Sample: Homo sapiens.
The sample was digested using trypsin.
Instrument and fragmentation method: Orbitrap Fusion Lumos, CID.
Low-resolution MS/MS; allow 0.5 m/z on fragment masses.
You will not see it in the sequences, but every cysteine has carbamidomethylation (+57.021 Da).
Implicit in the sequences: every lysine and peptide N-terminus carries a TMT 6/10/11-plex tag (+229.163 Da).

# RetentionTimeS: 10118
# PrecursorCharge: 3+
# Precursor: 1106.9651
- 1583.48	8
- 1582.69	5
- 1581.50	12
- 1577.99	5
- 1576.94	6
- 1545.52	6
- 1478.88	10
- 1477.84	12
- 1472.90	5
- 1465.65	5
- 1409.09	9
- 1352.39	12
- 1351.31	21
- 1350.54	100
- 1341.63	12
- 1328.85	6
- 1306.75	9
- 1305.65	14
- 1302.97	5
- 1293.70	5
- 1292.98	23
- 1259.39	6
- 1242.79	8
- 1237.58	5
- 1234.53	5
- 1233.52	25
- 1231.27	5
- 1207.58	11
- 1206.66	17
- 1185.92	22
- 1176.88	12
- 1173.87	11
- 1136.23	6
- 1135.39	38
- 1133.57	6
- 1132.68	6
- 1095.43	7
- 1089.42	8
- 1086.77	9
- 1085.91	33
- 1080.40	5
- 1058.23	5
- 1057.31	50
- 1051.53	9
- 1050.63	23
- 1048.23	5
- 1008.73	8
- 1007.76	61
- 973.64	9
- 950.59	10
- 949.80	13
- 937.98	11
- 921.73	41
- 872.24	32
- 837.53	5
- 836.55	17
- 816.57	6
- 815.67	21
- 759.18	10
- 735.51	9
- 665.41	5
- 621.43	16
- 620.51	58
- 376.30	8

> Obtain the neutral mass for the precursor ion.
Result 3317.873 Da; calc: (m/z − 1.00728) × 3.

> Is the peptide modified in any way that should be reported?
No.

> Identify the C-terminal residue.
Lysine, written K.

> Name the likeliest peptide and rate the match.
CIIVEEGKEILVGDVGVTITDPFK
Confidence: near certain

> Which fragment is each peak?
y1 = 376.30, y3 = 620.51, y4 = 735.51, y5 = 836.55, y7 = 1050.63, y9 = 1206.66, y10 = 1305.65, y12 = 1477.84, y13 = 1576.94, y18 2+ = 1173.87, y20 2+ = 1302.97, y22 2+ = 1409.09, y23 2+ = 1465.65, b6 = 973.64, b9 2+ = 759.18, b10 2+ = 815.67, b11 2+ = 872.24, b12 2+ = 921.73, b14 2+ = 1007.76, b15 2+ = 1057.31, b16 2+ = 1085.91, b17 2+ = 1135.39, b18 2+ = 1185.92, b20 2+ = 1292.98, b21 2+ = 1350.54, y8-NH3 = 1132.68, b15-H2O 2+ = 1048.23, b18-H2O 2+ = 1176.88, b19-H2O 2+ = 1233.52, y6 or b13 2+ = 949.80, b21-H2O 2+ or b21-NH3 2+ = 1341.63, y3 M+1 = 621.43, y5 M+1 = 837.53, y7 M+1 = 1051.53, y9 M+1 = 1207.58, y10 M+1 = 1306.75, y12 M+1 = 1478.88, y13 M+1 = 1577.99